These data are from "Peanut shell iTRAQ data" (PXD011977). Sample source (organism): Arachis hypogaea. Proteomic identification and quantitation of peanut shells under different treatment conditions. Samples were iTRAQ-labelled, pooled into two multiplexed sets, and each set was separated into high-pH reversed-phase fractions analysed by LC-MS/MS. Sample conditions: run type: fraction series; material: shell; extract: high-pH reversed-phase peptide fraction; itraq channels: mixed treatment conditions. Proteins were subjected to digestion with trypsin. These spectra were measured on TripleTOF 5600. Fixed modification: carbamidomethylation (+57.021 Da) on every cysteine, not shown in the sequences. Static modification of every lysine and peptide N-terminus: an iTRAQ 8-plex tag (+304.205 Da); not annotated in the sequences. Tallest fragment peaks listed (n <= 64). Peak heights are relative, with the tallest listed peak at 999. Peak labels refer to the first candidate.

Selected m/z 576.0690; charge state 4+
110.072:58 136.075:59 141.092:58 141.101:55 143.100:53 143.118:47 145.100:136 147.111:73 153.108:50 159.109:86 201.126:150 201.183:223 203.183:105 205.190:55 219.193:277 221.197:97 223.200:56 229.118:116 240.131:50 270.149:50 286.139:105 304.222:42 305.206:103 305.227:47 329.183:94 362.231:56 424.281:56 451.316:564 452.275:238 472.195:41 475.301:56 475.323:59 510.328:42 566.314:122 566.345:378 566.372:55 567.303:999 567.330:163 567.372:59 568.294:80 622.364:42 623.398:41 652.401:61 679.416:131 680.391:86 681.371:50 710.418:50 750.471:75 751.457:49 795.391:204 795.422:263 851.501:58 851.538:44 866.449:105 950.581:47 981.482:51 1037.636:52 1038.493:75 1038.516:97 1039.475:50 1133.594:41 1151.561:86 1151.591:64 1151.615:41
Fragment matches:
451.316  y1 +K
566.345  y2 +D
679.416  y3 +I
750.471  y4 +A
851.501  y5 +T
950.581  y6 +V
452.275  b1 +F
567.303  b2 +D
680.391  b3 +I
795.422  b4 +D
866.449  b5 +A
981.482  b6 +N[Deamidated]
1038.516  b7 +G
1151.591  b8 +I
567.330  y8-NH3++
623.398  y9-H2O++
1133.594  b8-H2O
424.281  a1
652.401  a3
229.118  internal DI
286.139  internal N[Deamidated]GI
First choice: FDIDAN[Deamidated]GILSVTAIDK (0.99)
Modified residues: deamidation on N6
Calculated mass: 2300.2725 Da
Mass error: -11.1 ppm
Bonds covered: 14 of 15
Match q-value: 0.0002
Precursor neutral mass: 2300.247 Da
Order taken from the database: L9-S10